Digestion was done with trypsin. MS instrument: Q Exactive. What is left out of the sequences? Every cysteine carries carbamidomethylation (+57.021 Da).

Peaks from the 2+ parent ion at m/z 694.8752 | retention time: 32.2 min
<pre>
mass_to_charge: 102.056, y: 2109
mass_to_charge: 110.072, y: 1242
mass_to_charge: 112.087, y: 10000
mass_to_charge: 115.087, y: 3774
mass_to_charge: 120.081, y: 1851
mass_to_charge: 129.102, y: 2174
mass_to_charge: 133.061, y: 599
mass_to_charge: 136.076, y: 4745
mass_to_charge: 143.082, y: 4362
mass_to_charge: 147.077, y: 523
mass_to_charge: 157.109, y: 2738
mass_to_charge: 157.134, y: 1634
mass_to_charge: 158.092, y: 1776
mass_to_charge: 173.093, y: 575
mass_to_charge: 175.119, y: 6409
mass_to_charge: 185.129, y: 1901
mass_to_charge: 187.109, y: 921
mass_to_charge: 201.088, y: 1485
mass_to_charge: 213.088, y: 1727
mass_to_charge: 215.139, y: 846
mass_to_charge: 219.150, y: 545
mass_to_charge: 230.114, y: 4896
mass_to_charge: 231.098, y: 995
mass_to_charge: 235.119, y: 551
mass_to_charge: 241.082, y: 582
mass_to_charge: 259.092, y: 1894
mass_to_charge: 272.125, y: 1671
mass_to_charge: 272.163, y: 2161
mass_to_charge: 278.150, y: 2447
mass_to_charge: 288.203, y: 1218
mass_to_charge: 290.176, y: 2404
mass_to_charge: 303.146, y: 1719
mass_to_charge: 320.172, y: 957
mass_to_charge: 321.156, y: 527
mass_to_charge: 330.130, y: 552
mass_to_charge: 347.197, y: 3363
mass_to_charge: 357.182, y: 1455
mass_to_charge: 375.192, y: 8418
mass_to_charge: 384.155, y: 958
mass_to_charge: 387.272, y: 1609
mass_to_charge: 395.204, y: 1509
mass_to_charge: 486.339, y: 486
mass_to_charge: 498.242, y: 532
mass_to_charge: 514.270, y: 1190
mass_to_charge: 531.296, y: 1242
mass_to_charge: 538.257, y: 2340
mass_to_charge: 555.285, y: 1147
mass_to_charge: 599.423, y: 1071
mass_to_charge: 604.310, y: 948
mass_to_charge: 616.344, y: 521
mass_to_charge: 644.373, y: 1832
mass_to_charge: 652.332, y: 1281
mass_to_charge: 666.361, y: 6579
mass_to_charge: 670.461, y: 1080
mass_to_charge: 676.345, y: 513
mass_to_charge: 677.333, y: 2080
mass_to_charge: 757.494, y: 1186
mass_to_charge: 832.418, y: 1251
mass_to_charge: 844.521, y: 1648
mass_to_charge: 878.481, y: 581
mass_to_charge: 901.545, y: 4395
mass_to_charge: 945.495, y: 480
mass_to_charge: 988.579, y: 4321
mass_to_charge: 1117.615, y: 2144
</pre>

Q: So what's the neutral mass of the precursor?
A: Neutral mass: 1387.736 Da; formula: (m/z − 1.00728) × 2.

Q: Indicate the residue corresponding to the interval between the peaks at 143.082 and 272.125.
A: A gap of 129.043 fits glutamate (E), residue mass 129.043.

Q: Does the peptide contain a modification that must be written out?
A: No.

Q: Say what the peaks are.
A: 102.056: imm. E, 112.087: imm. R-NH3, 115.087: a2, 143.082: b2, 157.109: y1-H2O, 158.092: y1-NH3, 175.119: y1, 272.125: b3, 272.163: internal-SAL, 288.203: y2, 330.130: internal-AEE, 387.272: y3, 486.339: y4, 599.423: y5, 670.461: y6, 757.494: y7, 844.521: y8, 901.545: y9, 988.579: y10, 1117.615: y11

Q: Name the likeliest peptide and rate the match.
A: AAEESGSSALVVLR 0.99

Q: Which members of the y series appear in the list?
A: y1, y2, y3, y4, y5, y6, y7, y8, y9, y10 and y11.